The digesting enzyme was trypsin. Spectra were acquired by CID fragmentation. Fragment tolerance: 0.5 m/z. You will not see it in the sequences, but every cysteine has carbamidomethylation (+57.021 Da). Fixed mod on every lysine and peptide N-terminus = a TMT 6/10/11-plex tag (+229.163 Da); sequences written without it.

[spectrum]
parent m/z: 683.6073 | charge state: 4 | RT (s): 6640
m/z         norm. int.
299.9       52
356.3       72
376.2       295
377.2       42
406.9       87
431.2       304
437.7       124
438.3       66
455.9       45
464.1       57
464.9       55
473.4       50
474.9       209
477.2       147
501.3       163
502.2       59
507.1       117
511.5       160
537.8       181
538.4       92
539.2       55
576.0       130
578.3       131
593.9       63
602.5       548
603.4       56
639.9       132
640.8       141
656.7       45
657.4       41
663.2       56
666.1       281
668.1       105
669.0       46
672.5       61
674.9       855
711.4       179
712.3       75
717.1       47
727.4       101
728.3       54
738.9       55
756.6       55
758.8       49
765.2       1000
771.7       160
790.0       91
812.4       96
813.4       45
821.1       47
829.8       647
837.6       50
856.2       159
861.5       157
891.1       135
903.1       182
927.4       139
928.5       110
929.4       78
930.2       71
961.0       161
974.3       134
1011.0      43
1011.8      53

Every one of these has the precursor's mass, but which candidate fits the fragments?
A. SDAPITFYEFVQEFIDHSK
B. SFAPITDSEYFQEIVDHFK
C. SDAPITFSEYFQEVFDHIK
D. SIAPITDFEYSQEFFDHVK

Option D.

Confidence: very strong, 99%
Peak assignments:
ion	m/z
y1	376.2
y1 M+1	377.2
y5²⁺	437.7
a3	473.4
b3	501.3
b3 M+1	502.2
y6²⁺	511.5
b9²⁺ or y12³⁺	602.5
y8²⁺	639.9
y13³⁺	640.8
b5	711.4
b5 M+1	712.3
y4	727.4
y4 M+1	728.3
y10²⁺	765.2
b6	812.4
b6 M+1	813.4
y11²⁺	829.8
y12²⁺	903.1
b7	927.4
y14²⁺	1011.0